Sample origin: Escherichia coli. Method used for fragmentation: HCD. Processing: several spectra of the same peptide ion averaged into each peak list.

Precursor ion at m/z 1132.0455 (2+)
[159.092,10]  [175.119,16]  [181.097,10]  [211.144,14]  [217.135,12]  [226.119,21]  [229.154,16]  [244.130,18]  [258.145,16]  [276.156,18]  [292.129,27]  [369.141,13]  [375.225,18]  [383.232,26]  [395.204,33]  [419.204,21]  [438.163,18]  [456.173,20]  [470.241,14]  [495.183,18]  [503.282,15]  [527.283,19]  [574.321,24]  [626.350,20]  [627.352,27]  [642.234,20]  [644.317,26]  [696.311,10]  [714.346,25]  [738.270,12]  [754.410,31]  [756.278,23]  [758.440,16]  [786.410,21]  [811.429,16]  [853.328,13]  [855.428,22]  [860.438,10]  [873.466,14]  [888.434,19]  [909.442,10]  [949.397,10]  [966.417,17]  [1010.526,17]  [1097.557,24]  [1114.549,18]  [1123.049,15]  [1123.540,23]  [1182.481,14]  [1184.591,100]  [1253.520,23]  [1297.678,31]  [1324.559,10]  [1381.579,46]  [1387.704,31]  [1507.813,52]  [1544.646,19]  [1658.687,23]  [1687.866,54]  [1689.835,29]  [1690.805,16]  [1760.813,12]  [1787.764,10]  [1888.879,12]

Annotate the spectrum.
y2: 276.16
y3: 375.23
y4: 503.28
y5: 574.32
y7: 758.44
y8: 873.47
y9: 1010.53
y10: 1097.56
y11: 1184.59
y12: 1297.68
y14: 1507.81
y14²⁺: 754.41
y15²⁺: 811.43
b4: 369.14
b5: 456.17
b7: 642.23
b8: 756.28
b9: 853.33
b10: 966.42
b18: 1760.81
b19: 1888.88
y2-H2O: 258.15
b5-H2O: 438.16
b6-H2O: 495.18
b8-H2O: 738.27
b10-NH3: 949.40
prec-H2O²⁺: 1123.05
prec-NH3²⁺: 1123.54
internal PL: 211.14

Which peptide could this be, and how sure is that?
1) Q[Gln->pyro-Glu]AEGSGENPLISSHDALAQVEK (prob. 99%)

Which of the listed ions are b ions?
b4, b5, b7, b8, b9, b10, b18 and b19.

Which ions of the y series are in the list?
y2, y3, y4, y5, y7, y8, y9, y10, y11, y12, y14 and y15.